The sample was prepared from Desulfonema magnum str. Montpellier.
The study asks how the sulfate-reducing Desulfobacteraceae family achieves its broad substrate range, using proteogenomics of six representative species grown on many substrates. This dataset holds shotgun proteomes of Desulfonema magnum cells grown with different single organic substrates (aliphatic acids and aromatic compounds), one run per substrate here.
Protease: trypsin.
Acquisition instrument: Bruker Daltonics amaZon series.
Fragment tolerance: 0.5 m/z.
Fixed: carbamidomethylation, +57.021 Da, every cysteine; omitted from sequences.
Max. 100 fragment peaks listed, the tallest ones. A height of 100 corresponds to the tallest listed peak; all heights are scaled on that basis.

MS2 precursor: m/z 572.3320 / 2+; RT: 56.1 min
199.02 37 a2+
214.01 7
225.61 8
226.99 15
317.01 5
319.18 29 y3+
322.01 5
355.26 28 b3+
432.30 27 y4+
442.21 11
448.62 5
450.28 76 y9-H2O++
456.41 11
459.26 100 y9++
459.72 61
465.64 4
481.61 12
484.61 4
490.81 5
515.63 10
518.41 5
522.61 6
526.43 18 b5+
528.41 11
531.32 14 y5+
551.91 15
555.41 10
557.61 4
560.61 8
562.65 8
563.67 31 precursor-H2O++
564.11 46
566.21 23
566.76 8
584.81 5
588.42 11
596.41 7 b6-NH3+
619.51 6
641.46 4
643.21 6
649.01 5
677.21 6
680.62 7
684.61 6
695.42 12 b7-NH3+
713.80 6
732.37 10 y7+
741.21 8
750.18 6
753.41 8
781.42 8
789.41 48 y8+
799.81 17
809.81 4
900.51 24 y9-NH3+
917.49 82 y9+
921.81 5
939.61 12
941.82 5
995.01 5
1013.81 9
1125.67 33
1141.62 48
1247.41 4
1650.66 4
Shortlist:
1. LIQGNSVLGDK, probability 99%
PTMs: none | Elemental formula: C49H86N14O17 | Calculated monoisotopic mass: 1142.6295 Da | Mass error: +17.4 ppm | Bond coverage: 7 of 10 | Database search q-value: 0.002 | Neutral mass: 1142.649 Da | Stretches of unproven order: G9-K11